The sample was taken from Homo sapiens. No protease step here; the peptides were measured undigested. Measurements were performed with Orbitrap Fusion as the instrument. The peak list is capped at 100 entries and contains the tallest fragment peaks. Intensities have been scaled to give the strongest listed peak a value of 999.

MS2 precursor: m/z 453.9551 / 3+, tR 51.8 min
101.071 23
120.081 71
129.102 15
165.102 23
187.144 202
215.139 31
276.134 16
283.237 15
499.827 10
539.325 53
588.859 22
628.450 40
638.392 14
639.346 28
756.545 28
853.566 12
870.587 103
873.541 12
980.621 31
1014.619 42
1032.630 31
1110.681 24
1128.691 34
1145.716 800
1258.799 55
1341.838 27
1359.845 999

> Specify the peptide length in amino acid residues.
11 residues long.

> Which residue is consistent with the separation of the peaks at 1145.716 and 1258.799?
Taking the difference yields 113.083, in agreement with leucine or isoleucine (L/I), residue mass 113.084.

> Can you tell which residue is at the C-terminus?
That is leucine or isoleucine (L/I).

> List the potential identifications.
TIFQNKKRVLL
Assignment confidence: secure, 99%

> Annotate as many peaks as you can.
1359.845	parent
1145.716	y9
187.144	a2
870.587	y7
120.081	F immonium
1258.799	y10
628.450	y5
1128.691	y9-NH3
215.139	b2
756.545	y6
101.071	Q immonium
276.134	int(FQ)
853.566	y7-NH3
499.827	y8^2

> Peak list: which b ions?
b2.

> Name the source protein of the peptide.
Small ribosomal subunit protein uS17 (RPS11, P62280), residues 15 to 25.

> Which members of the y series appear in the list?
y5, y6, y7, y8, y9 and y10.

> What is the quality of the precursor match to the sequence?
The theoretical m/z is 453.9539, which gives an error of +2.7 ppm.